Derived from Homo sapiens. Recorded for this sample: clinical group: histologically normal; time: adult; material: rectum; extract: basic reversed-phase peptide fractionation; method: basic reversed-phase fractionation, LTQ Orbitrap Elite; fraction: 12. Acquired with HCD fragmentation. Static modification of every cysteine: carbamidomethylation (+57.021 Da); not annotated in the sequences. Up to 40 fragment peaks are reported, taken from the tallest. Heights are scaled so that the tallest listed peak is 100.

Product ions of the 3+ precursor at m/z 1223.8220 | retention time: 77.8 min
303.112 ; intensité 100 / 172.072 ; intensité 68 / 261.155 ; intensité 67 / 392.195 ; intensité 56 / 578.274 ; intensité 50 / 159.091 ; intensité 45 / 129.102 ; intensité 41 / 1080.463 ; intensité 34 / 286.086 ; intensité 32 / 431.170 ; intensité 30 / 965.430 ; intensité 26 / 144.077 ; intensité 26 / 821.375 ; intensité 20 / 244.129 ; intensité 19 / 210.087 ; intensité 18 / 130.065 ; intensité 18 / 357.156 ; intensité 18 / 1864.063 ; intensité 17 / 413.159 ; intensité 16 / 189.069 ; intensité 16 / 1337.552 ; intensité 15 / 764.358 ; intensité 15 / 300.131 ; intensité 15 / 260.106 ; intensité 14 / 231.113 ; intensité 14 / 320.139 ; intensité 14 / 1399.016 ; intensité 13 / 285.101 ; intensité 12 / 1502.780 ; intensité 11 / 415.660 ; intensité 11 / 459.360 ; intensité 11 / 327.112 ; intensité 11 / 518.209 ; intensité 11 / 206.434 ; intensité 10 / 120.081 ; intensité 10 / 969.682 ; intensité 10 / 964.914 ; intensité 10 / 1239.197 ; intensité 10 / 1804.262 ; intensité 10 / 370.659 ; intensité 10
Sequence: NGMQFSTWDNDNDKFEGNCAEQDGSGWWMNK selected as M+1
Confidence: good
Theoretical neutral mass: 3667.4463 Da; Protein match: Fibrinogen gamma chain (FGG, P02679); Location: 334-364; Protein's organism: Homo sapiens; Residues the ladder does not order: N1-G2, F5-A20, E21-Q22, G24-S25, N30-K31
What each peak is:
120.081	imm(F)
129.102	y1-H2O
144.077	a2
159.091	imm(W)
172.072	b2
189.069	internal GM
244.129	y2-NH3
260.106	internal MQ
261.155	y2
285.101	b3-H2O
286.086	b3-NH3
303.112	b3
392.195	y3
413.159	b4-H2O
431.170	b4
578.274	y4
764.358	y5
821.375	y6
965.430	y8
1080.463	y9
1337.552	y11